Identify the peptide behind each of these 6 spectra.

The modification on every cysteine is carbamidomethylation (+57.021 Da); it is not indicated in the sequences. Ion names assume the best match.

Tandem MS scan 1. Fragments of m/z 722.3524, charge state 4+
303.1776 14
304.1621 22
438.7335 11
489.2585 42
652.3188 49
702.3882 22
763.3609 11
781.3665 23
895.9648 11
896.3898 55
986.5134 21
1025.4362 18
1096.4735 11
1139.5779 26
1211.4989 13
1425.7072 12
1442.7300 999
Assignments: 303.18 y2 | 489.26 y3 | 652.32 y4 | 781.37 y5 | 896.39 y6 | 1025.44 y7 | 1096.47 y8 | 1211.50 y9 | 438.73 b8++ | 895.96 b17++ | 763.36 y5-H2O
Likeliest peptide: VVKPHEADLTTGKDALDAEDEYWQR
Posterior probability: 90%
Mass error: -0.9 ppm
Bond coverage: 9 of 24
Taxon: Sordaria macrospora

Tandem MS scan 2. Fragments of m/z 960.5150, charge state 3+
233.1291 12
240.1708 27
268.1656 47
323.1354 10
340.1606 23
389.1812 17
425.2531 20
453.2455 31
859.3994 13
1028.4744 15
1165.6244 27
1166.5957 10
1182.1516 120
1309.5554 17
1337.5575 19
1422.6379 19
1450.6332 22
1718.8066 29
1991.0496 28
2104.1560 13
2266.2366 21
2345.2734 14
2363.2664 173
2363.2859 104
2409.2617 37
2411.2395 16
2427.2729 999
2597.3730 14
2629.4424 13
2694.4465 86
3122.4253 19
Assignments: 1991.05 y18 | 2104.16 y19 | 1165.62 y21++ | 2427.27 y22 | 2597.37 y24 | 2694.45 y25 | 340.16 b4 | 453.25 b5 | 2266.24 y21-CH4SO | 2363.29 y22-CH4SO | 2409.26 y22-H2O | 323.14 b4-NH3 | 425.25 a5 | 268.17 int. PGI
Likeliest peptide: NAPGIPPEIFINSGASQVRPILTQM[Oxidation]GR
Posterior probability: 90%
Mass error: +3.8 ppm
Bond coverage: 7 of 26
Taxon: Sordaria macrospora

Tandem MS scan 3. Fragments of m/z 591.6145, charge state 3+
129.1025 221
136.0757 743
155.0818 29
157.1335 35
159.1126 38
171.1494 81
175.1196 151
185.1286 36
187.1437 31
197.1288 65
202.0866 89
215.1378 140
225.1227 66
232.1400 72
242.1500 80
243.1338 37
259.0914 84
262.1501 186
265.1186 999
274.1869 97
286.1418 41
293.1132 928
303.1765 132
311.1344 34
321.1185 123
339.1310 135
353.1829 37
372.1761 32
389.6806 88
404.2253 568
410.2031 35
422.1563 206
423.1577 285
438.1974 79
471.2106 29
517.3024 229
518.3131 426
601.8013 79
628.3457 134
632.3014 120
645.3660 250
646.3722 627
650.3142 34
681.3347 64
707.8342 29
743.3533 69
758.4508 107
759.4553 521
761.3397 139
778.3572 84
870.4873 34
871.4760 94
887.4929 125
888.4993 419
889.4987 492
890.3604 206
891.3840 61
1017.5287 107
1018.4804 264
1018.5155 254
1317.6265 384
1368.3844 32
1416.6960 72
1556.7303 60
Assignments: 175.12 y1 | 274.19 y2 | 632.30 y6 | 761.34 y7 | 1018.48 y9 | 601.80 y11++ | 1317.63 y12 | 1416.70 y13 | 650.31 y12-H2O++ | 743.35 y14-H2O++ | 339.13 b4-H2O | 438.20 b5-H2O | 155.08 a2
Likeliest peptide: [Gln->pyro-Glu]-QASSVDAIKEEDGGEVR
Posterior probability: 90%
Mass error: -0.4 ppm
Bond coverage: 8 of 16
Taxon: Sordaria macrospora

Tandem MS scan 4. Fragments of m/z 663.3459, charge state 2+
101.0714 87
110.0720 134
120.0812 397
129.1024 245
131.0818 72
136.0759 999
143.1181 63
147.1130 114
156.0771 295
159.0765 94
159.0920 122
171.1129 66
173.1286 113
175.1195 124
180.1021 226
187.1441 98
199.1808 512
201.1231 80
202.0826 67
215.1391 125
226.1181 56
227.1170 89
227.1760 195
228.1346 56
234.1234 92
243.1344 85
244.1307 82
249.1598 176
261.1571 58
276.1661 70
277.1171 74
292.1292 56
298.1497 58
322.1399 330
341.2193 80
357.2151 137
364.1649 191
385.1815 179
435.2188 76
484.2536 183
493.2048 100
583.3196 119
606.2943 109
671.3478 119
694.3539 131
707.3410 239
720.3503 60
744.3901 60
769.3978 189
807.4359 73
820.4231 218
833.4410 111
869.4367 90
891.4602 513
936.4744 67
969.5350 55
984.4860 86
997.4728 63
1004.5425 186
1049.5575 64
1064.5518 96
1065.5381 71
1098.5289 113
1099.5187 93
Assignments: 147.11 y1 | 364.16 y3 | 493.20 y4 | 606.29 y5 | 707.34 y6 | 820.42 y7 | 891.46 y8 | 1004.54 y9 | 159.08 b2 | 322.14 b3 | 435.22 b4 | 129.10 y1-H2O | 131.08 a2 | 136.08 imm Y
Likeliest peptide: SAYIAITLEGCK
Posterior probability: 90%
Mass error: +5.7 ppm
Bond coverage: 9 of 11
Taxon: Sordaria macrospora

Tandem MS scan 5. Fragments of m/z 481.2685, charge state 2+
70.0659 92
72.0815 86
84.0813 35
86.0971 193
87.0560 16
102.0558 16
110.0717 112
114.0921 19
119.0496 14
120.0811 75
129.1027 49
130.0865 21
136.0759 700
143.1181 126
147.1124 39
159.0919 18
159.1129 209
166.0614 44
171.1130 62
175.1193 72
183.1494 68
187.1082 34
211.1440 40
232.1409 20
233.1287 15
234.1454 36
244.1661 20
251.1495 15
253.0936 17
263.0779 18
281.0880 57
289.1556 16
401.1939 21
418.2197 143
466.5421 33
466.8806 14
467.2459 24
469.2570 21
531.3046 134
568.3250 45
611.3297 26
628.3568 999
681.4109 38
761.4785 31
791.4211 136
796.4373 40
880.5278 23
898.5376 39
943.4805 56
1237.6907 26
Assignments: 175.12 y1 | 232.14 y2 | 418.22 y3 | 531.30 y4 | 628.36 y5 | 791.42 y6 | 171.11 b2 | 401.19 y3-NH3 | 611.33 y5-NH3 | 143.12 a2 | 183.15 int. PL-CO | 211.14 int. PL | 70.07 imm P | 86.10 imm L/I | 136.08 imm Y | 159.09 imm W
Likeliest peptide: GLYPLWGR
Posterior probability: 99%
Mass error: +4.5 ppm
Bond coverage: 6 of 7
Taxon: Sordaria macrospora

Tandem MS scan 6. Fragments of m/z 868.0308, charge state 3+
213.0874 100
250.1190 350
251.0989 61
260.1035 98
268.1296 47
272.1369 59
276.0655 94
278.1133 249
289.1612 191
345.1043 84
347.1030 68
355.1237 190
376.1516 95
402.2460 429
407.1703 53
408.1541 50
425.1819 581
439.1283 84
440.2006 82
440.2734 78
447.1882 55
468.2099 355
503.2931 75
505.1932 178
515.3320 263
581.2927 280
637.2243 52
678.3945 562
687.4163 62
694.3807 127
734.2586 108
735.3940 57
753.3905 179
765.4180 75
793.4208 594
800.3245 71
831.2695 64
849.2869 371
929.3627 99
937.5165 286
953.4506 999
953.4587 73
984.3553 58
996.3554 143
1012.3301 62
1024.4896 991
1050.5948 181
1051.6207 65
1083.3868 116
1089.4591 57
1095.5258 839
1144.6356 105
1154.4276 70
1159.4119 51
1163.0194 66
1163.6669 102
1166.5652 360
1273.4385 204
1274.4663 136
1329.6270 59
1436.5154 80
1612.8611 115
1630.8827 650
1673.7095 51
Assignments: 289.16 y2 | 402.25 y3 | 515.33 y4 | 678.39 y5 | 793.42 y6 | 953.45 y7 | 1024.49 y8 | 1095.53 y9 | 1166.57 y10 | 1329.63 y11 | 1673.71 y15 | 1089.46 y19++ | 278.11 b2 | 425.18 b3 | 800.32 b6 | 929.36 b7 | 1436.52 b12 | 272.14 y2-NH3 | 260.10 b2-H2O | 407.17 b3-H2O | 408.15 b3-NH3 | 250.12 a2 | 213.09 int. PD | 276.07 int. CD | 345.10 int. GGDD | 347.10 int. ACD | 376.15 int. PDY | 439.13 int. CDY | 505.19 int. PDYE
Likeliest peptide: NYFPDYEGGDDYAAACDYILNR
Posterior probability: 99%
Mass error: -1.9 ppm
Bond coverage: 14 of 21
Taxon: Sordaria macrospora

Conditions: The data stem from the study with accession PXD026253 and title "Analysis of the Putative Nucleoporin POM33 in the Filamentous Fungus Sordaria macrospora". The sample was sourced from Sordaria macrospora. Protease: trypsin. The peptides were measured on Q Exactive HF. These are deconvoluted peaks, so an ion of higher charge, the precursor included, can appear at its 1+ m/z.